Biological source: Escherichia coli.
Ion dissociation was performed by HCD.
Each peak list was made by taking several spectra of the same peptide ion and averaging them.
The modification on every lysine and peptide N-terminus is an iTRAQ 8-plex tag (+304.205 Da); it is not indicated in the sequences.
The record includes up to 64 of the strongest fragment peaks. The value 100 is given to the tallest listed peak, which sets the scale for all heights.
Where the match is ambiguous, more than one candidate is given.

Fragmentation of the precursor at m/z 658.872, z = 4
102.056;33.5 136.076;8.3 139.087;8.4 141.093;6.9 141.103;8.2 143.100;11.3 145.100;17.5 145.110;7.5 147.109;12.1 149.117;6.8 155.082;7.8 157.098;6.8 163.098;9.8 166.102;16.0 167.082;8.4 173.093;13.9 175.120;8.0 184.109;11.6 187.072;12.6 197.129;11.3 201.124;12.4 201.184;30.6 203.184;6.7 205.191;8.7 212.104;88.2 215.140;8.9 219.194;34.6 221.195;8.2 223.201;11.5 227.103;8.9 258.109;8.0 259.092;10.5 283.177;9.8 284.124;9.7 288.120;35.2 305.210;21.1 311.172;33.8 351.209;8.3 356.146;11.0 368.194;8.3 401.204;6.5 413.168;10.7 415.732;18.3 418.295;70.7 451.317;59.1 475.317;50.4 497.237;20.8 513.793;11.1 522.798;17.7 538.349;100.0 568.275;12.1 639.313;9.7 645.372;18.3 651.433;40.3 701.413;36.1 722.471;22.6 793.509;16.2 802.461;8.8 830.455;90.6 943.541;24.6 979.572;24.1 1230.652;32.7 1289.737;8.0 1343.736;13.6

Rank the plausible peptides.
LGPEEITADIPNVGEAALSK [99%]

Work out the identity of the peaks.
ion	m/z
y1	451.317
y2	538.349
y3	651.433
y4	722.471
y5	793.509
y7	979.572
y10	1289.737
y10++	645.372
b1	418.295
b2	475.317
b4	701.413
b5	830.455
b6	943.541
b9	1230.652
b10	1343.736
a5	802.461
internal-TA-CO	145.100
internal-GP	155.082
internal-VG	157.098
internal-TA	173.093
internal-PN-CO	184.109
internal-AD	187.072
internal-IT-H2O	197.129
internal-LS	201.124
internal-PN	212.104
internal-IT	215.140
internal-PE	227.103
internal-GEA	258.109
internal-EE	259.092
internal-GPE	284.124
internal-TAD	288.120
internal-PNV	311.172
internal-PEE	356.146
internal-PNVG	368.194
internal-ITAD	401.204
internal-GPEE	413.168
internal-PNVGE	497.237
internal-PNVGEA	568.275
E immonium	102.056
intact tag	305.210

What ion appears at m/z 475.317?
m/z: 475.317 | Ion: b2 | Description: the first 2 residues (LG), charge 1+

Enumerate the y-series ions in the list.
y1, y2, y3, y4, y5, y7 and y10.

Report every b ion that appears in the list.
b1, b2, b4, b5, b6, b9 and b10.

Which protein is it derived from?
DNA-directed RNA polymerase subunit beta (rpoB, P0A8V2), residues 845 to 864.